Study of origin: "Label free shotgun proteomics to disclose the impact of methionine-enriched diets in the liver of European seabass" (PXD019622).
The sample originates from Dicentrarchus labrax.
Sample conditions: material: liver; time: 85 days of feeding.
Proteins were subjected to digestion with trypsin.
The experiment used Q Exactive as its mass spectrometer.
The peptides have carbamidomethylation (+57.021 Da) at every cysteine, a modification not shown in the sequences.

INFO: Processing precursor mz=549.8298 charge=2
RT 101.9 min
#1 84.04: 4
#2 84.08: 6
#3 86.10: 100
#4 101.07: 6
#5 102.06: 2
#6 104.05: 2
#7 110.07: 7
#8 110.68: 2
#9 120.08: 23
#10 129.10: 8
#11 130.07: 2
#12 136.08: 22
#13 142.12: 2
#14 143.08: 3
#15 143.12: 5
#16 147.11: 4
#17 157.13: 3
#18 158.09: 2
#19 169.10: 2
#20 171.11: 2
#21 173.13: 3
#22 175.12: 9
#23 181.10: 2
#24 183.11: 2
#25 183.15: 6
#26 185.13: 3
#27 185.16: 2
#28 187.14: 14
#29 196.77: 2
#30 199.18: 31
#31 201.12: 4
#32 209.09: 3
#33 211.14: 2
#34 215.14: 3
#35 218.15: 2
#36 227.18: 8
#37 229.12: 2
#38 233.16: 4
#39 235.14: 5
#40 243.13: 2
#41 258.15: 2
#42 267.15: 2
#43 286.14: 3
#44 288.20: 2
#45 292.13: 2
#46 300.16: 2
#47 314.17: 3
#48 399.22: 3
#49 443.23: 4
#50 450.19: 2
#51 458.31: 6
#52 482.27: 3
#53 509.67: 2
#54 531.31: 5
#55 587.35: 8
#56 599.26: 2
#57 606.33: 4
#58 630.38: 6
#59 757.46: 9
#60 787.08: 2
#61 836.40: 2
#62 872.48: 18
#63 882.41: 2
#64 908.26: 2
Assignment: LLDGLEVIAR
Certainty: confident, 99%
Also possible: none
Calculated monoisotopic mass: 1097.6445 Da
Precursor mass error: +0.5 ppm
Bonds covered: 6 of 9
Protein: Protein FAM40A (strip1, A0A8C4DY36)
Residues: 138-147
Residues the ladder does not order: V7-A9
Assignments:
#1 84.04: 4 <immonium E-H2O>
#2 84.08: 6 <?>
#3 86.10: 100 <immonium L/I>
#4 101.07: 6 <?>
#5 102.06: 2 <immonium E>
#6 104.05: 2 <?>
#7 110.07: 7 <?>
#8 110.68: 2 <?>
#9 120.08: 23 <?>
#10 129.10: 8 <?>
#11 130.07: 2 <?>
#12 136.08: 22 <?>
#13 142.12: 2 <?>
#14 143.08: 3 <?>
#15 143.12: 5 <internal GL-CO>
#16 147.11: 4 <?>
#17 157.13: 3 <internal IA-CO>
#18 158.09: 2 <y1-NH3>
#19 169.10: 2 <?>
#20 171.11: 2 <internal GL>
#21 173.13: 3 <?>
#22 175.12: 9 <y1>
#23 181.10: 2 <?>
#24 183.11: 2 <?>
#25 183.15: 6 <?>
#26 185.13: 3 <internal IA>
#27 185.16: 2 <?>
#28 187.14: 14 <?>
#29 196.77: 2 <?>
#30 199.18: 31 <a2>
#31 201.12: 4 <internal LD-CO>
#32 209.09: 3 <?>
#33 211.14: 2 <?>
#34 215.14: 3 <internal LE-CO>
#35 218.15: 2 <?>
#36 227.18: 8 <b2>
#37 229.12: 2 <internal LD>
#38 233.16: 4 <?>
#39 235.14: 5 <?>
#40 243.13: 2 <internal LE>
#41 258.15: 2 <?>
#42 267.15: 2 <?>
#43 286.14: 3 <internal LDG>
#44 288.20: 2 <?>
#45 292.13: 2 <?>
#46 300.16: 2 <internal GLE>
#47 314.17: 3 <?>
#48 399.22: 3 <b4>
#49 443.23: 4 <?>
#50 450.19: 2 <?>
#51 458.31: 6 <y4>
#52 482.27: 3 <?>
#53 509.67: 2 <?>
#54 531.31: 5 <?>
#55 587.35: 8 <y5>
#56 599.26: 2 <?>
#57 606.33: 4 <?>
#58 630.38: 6 <?>
#59 757.46: 9 <y7>
#60 787.08: 2 <?>
#61 836.40: 2 <?>
#62 872.48: 18 <y8>
#63 882.41: 2 <?>
#64 908.26: 2 <?>